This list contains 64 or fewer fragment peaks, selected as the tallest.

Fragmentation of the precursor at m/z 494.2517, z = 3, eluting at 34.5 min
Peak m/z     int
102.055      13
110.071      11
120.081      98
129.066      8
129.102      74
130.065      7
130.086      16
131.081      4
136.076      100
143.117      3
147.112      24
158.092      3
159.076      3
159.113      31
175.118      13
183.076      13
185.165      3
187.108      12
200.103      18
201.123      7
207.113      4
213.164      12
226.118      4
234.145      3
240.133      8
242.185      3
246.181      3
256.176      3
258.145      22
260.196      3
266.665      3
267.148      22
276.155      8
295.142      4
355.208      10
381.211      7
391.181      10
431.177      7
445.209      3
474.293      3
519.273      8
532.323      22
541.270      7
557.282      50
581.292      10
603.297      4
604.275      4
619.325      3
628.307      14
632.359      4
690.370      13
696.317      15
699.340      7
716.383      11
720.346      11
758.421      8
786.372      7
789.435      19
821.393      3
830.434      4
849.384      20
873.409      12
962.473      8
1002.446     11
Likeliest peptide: RVWDYEIKDEK (very strong, 99%)
Modified residues: none; Elemental formula: C67H101N17O21; Matched intensity: 55%; Cleavages seen: 8 of 10; Precursor neutral mass: 1479.733 Da
Ions assigned:
- 136.08: immonium Y
- 120.08: b2-NH3^2+
- 129.10: y1-H2O
- 557.28: b4
- 147.11: y1
- 258.15: y2-H2O
- 849.38: b6
- 130.09: y1-NH3
- 102.06: immonium E
- 720.35: b5
- 391.18: y3
- 276.16: y2
- 519.27: y4
- 962.47: b7
- 603.30: b9^2+
- 632.36: y5
- 604.28: y9-H2O^2+
- 242.19: int. IK
- 256.18: b2
- 821.39: a6
Likely co-fragmented peptide: FFSVESSASGEHAK (3+), giving b2 295.14, y3 355.21, y5 541.27, y6 628.31, y7 699.34, y8 786.37, y9 873.41, y10 1002.45

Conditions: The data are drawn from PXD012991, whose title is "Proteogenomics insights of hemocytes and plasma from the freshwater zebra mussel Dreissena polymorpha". Sampled organism(s): Dreissena polymorpha. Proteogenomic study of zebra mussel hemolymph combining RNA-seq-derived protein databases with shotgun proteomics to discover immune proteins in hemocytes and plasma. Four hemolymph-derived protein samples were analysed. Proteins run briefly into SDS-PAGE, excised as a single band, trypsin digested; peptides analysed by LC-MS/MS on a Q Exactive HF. Digestion was done with trypsin.